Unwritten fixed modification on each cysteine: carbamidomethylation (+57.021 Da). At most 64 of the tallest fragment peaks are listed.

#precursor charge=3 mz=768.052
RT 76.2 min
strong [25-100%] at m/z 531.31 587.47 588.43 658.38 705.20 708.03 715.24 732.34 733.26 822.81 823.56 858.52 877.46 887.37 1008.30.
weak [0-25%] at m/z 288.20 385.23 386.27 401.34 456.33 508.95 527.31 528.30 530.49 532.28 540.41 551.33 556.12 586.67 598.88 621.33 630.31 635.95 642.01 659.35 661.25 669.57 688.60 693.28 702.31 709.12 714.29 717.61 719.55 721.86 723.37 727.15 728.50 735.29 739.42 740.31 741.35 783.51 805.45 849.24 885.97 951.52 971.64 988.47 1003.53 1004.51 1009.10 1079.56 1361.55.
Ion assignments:
ion	m/z
y2	288.20
y3	401.34
y4	530.49
y5	587.47
y6	658.38
y9	971.64
y12^2	630.31
b6	714.29
b16^2	822.81
b17^2	858.52
b18^2	887.37
b19^2	951.52
b20^2	1008.30
b14-H2O^2	708.03
y5 iso1	588.43
y6 iso1	659.35
Peptide call: [Delta:H(2)C(2)]-TQDDEVGDGTTSVTVLAGELLR
Posterior probability: 0.35
Precursor neutral mass: 2301.134 Da

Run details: The analysed material came from Trypanosoma cruzi Dm28c. Sample conditions: strain: Dm28c; genotype: wild type. Cleavage enzyme: trypsin. Instrument of acquisition: LTQ Orbitrap XL ETD. The fragment scans are low resolution (about ±0.5 m/z).